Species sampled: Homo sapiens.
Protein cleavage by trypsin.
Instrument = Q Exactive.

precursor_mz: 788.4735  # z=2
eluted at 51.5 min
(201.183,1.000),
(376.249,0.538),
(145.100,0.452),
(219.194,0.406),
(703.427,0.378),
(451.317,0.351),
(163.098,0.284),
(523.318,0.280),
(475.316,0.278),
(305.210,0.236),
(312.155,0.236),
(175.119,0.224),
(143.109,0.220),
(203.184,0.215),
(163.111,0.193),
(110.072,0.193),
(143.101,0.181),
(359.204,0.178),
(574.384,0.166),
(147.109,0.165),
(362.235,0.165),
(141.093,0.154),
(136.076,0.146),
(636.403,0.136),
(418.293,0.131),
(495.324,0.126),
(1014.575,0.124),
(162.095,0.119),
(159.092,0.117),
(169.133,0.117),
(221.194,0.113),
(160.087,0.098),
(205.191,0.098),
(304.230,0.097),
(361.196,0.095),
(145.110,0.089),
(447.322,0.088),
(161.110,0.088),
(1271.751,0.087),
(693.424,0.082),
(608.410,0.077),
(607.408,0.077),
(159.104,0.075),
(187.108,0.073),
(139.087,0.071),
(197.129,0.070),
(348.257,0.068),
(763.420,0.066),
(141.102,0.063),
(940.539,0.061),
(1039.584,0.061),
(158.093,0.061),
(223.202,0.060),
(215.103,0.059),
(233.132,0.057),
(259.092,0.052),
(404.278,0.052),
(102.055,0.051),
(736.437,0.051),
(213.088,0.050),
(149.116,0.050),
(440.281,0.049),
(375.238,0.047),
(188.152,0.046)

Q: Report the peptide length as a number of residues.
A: Number of residues: 9.

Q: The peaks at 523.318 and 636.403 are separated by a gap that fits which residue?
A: The peaks are 113.085 apart, matching leucine or isoleucine (L/I) with residue mass 113.084.

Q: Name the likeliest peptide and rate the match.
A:
1. (+304.21)-AFIGFEGVK(+304.21) 99%

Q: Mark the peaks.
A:
  102.055 E immonium
  305.210 whole tag
  348.257 a1
  376.249 b1
  451.317 y1
  495.324 a2
  523.318 b2
  607.408 y3
  608.410 a3
  636.403 b3
  693.424 b4
  940.539 y6

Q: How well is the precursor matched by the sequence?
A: The deviation from the calculated m/z of 788.4714 is +2.7 ppm.

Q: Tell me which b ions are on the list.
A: b1, b2, b3 and b4.